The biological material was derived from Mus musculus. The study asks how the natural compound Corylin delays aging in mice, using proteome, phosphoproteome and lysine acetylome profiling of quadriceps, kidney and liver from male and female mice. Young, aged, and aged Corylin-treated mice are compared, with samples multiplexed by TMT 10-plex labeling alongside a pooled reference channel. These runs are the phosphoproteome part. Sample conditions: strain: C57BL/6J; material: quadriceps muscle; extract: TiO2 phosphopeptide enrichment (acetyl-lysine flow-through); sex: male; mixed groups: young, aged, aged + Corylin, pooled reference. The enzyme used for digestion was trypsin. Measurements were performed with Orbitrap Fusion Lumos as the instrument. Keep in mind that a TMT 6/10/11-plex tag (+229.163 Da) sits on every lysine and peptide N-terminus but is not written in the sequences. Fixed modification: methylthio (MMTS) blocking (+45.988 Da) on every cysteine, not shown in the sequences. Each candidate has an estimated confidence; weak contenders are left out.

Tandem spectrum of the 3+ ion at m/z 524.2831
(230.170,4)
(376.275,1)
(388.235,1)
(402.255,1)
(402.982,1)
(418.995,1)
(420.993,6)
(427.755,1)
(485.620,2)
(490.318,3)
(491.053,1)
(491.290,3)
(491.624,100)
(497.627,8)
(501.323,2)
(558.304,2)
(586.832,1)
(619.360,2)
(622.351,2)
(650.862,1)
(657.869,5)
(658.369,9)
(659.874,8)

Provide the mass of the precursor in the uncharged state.
The neutral mass is 1569.827 Da, from (m/z − 1.00728) × 3.

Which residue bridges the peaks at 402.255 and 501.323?
The residue mass of valine (V) is 99.068, which matches the gap of 99.068.

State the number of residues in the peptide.
It has 10 residues.

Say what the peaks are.
y1 +K 376.275, y3 +GG 490.318, y4 +E 619.360, y5++ +R 388.235, b2 +AT 402.255, b3 +V 501.323, y9-H3PO4++ 586.832, b6-H3PO4++ 427.755, prec-H3PO4+++ 491.624, cleaved tag 230.170

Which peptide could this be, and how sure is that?
ATVQS[Phospho]REGGK
Probability correct: 99%

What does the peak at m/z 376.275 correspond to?
It is y1 at m/z 376.275: the last residue (K), charge 1+.